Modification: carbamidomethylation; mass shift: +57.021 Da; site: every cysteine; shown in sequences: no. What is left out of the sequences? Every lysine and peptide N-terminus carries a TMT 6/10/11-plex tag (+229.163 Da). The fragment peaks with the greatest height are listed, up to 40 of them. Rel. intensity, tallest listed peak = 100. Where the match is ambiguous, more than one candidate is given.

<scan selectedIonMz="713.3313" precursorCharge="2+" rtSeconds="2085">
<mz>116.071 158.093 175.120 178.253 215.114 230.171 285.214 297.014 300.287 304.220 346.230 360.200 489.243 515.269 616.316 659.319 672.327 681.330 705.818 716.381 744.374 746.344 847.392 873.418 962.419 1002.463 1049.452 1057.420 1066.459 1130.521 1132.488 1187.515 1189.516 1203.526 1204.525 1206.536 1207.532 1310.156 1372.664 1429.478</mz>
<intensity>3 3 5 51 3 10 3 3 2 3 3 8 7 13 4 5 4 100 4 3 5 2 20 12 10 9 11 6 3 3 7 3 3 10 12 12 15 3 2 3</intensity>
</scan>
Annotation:
175.120  y1 +R
360.200  y3 +QG
489.243  y4 +E
746.344  y6 +QE
847.392  y7 +T
962.419  y8 +D
1049.452  y9 +S
1066.459  b7
158.093  y1-NH3
215.114  y2-NH3
515.269  b3-CH4SO
616.316  b4-CH4SO
744.374  b5-CH4SO
873.418  b6-CH4SO
1002.463  b7-CH4SO
1130.521  b8-CH4SO
681.330  parent-CH4SO 2+
230.171  tag ion
Best candidate: M[Oxidation]SDTQEEQGR
Confidence in the match: firm, 99%
Other contenders: none
Mods: oxidation on M1
Theoretical neutral mass: 1424.6405 Da
Backbone bonds with an ion: 7 of 9
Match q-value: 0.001
Organism: Desulfitobacterium hafniense
Order not fixed by the main ion series: Q5-E6, Q8-G9

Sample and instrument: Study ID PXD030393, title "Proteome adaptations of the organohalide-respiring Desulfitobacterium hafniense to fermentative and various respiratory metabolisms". Taxonomy: Desulfitobacterium hafniense DCB-2. Digest: trypsin. The instrument in this experiment was Orbitrap Fusion Lumos; ions were fragmented by HCD.